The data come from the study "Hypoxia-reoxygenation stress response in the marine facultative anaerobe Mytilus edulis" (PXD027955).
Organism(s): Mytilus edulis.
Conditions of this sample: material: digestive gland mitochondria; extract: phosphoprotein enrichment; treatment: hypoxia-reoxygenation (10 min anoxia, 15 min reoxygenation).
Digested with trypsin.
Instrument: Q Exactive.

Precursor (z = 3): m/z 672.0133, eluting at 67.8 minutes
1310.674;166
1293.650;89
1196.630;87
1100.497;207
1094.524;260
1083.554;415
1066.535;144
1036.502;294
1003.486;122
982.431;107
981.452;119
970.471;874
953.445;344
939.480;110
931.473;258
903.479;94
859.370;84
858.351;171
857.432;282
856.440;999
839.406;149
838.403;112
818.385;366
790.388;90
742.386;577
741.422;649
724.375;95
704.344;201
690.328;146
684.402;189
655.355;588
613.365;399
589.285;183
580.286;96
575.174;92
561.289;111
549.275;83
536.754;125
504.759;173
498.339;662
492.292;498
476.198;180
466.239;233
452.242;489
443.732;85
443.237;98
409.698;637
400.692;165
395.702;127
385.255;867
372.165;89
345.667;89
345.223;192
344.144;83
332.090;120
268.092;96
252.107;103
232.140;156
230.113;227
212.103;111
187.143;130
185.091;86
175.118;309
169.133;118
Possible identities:
1) GATLSHHNILNNSYFIGR (confidence 99%)
Modifications: none
Formula: C89H136N28O26
Calculated mass: 2013.0181 Da
Backbone bonds with an ion: 12 of 17
Measured neutral mass: 2013.018 Da
Fragment ions: 175.12 (y1) | 212.10 (b3-H2O) | 230.11 (b3) | 232.14 (y2) | 252.11 (internal HN) | 345.22 (y3) | 400.69 (b8-H2O^2) | 409.70 (b8^2) | 466.24 (b9^2) | 476.20 (internal SHHN) | 492.29 (y4) | 549.28 (b6-H2O) | 655.36 (y5) | 704.34 (b7) | 724.38 (y12^2) | 742.39 (y6) | 790.39 (a8) | 818.39 (b8) | 839.41 (y7-NH3) | 903.48 (a9) | 931.47 (b9) | 953.45 (y8-NH3) | 970.47 (y8) | 1066.54 (y9-NH3) | 1083.55 (y9) | 1196.63 (y10) | 1293.65 (y11-NH3) | 1310.67 (y11)